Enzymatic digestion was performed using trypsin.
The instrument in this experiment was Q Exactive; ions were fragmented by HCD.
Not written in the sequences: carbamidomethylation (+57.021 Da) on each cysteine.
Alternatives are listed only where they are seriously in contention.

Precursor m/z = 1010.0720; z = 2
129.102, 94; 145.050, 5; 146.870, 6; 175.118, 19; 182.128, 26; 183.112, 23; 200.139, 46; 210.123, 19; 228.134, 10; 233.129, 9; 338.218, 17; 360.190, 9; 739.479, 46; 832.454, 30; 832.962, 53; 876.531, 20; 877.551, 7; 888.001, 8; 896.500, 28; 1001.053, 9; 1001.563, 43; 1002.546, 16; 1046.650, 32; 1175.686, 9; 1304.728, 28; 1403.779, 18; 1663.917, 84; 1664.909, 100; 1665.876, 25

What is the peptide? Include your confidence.
QVKPYVEEGLHPQIIIR (99%)

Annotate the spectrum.
175.118 -> y1 | 200.139 -> a2 | 210.123 -> b2-H2O | 228.134 -> b2 | 338.218 -> b3-H2O | 360.190 -> int(PYV) | 739.479 -> y6 | 832.454 -> y14 2+ | 832.962 -> y14 2+ isotope | 876.531 -> y7 | 888.001 -> y15-NH3 2+ | 896.500 -> y15 2+ | 1001.053 -> precursor-H2O 2+ | 1001.563 -> precursor-NH3 2+ | 1046.650 -> y9 | 1175.686 -> y10 | 1304.728 -> y11 | 1403.779 -> y12 | 1663.917 -> y14 | 1664.909 -> y14 isotope

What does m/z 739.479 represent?
m/z 739.479 is y6: the last 6 residues (PQIIIR), charge 1+.

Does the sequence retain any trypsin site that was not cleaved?
No missed cleavages.